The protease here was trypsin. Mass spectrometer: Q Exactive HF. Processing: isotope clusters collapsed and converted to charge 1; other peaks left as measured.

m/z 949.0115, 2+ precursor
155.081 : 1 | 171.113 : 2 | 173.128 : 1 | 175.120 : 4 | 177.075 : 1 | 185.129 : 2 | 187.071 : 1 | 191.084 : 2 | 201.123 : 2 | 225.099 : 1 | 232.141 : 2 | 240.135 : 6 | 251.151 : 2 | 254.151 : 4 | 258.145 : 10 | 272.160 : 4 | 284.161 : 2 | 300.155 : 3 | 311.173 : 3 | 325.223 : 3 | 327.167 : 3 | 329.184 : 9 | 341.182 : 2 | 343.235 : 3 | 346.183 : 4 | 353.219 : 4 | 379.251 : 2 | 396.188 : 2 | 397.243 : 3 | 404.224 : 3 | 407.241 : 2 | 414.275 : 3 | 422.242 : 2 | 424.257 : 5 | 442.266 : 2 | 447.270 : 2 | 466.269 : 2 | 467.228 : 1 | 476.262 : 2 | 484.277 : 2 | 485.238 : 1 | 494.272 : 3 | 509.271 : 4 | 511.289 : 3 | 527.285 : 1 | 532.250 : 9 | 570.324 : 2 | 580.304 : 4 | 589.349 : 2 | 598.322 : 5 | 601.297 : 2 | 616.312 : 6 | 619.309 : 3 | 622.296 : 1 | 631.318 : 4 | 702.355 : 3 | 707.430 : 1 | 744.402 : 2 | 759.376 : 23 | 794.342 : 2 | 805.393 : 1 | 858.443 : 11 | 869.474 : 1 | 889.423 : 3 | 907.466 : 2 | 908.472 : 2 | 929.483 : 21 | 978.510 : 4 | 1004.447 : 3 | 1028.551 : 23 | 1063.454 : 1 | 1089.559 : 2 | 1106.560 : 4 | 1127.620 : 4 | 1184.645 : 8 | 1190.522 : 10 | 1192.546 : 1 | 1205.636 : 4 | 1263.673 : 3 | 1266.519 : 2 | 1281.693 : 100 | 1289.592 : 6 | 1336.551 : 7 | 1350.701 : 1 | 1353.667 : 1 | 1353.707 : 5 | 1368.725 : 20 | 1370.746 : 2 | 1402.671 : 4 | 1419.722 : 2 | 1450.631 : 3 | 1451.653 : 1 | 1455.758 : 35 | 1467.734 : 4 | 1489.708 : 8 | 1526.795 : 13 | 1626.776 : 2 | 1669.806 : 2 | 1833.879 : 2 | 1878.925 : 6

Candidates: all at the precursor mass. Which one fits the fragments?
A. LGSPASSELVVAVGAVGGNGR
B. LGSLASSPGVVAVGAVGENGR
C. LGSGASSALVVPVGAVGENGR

Candidate B: LGSLASSPGVVAVGAVGENGR.

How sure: almost certain
Matched peaks:
155.08	internal PG
171.11	b2
173.13	internal SL-CO
175.12	y1
185.13	internal LA
187.07	internal GE
201.12	internal SL
232.14	y2
240.14	b3-H2O
254.15	internal PGV
258.15	b3
272.16	internal SLA
329.18	internal GSLA
341.18	internal SPGV
346.18	y3
353.22	b4-H2O
414.28	a5
424.26	b5-H2O
442.27	b5
511.29	b6-H2O
532.25	y5
598.32	b7-H2O
631.32	y6
702.36	y7
759.38	y8
858.44	y9
869.47	b10
929.48	y10
1028.55	y11
1127.62	y12
1184.65	y13
1263.67	y14-H2O
1281.69	y14
1368.73	y15
1455.76	y16
1526.80	y17